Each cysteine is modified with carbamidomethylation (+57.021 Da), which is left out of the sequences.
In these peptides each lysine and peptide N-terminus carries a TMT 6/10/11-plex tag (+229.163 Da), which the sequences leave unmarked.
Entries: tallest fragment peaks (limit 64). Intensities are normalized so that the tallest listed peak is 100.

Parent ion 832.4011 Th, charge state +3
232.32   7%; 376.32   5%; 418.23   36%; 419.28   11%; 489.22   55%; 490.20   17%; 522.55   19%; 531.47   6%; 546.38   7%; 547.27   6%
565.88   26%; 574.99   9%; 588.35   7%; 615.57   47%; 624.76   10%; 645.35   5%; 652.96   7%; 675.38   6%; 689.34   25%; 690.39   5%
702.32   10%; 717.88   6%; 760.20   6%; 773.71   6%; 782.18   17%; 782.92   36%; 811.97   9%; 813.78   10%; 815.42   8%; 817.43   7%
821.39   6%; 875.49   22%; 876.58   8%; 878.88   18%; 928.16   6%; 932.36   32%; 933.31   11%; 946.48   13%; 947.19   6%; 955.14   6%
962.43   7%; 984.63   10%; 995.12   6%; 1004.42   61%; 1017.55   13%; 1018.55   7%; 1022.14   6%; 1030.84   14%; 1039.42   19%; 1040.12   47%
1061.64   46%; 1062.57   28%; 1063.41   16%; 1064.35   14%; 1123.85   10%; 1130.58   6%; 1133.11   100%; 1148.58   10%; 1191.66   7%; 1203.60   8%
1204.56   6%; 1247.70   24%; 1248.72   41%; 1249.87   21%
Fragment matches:
* 376.32 = a2
* 418.23 = y3
* 419.28 = y3 iso1
* 489.22 = y4
* 490.20 = y4 iso1
* 574.99 = b9++
* 588.35 = y5
* 624.76 = y12++
* 645.35 = y6
* 652.96 = b11++
* 689.34 = b5
* 690.39 = b5 iso1
* 702.32 = y7
* 717.88 = y14++
* 817.43 = y8
* 875.49 = b6
* 876.58 = b6 iso1
* 932.36 = y9
* 933.31 = y9 iso1
* 962.43 = b7
* 995.12 = b18-H2O++
* 1004.42 = b18++
* 1039.42 = b19++
* 1061.64 = b8
* 1062.57 = b8 iso1
* 1130.58 = b9-H2O
* 1148.58 = b9
* 1191.66 = y11
* 1247.70 = b10
* 1248.72 = y12
* 1249.87 = y12 iso1
First choice: SSEGVWSVSVGQMDDGGVAWGR (confident, 99%)
Modifications: only the fixed ones
Chemical formula: C104[13C]4H164N29[15N]O36S
Precursor error: +2.6 ppm
Intensity explained: 52%
Bond coverage: 14 of 21
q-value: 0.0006
From protein: Phospholipase B-like (PAPYR_2975, A0ABQ8UNI6)
Taxon: Paratrimastix pyriformis
Order not shown by the fragments: S1-V5, Q12-M13, W20-R22

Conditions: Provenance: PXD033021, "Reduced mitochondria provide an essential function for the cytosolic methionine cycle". This sample is of Paratrimastix pyriformis origin. Conditions of this sample: material: cells; tmt channels: differential centrifugation subcellular fractions (LOPIT). The enzyme used for digestion was trypsin. MS2 spectra: CID, acquired on Orbitrap Fusion. Low-resolution MS/MS; allow 0.5 m/z on fragment masses.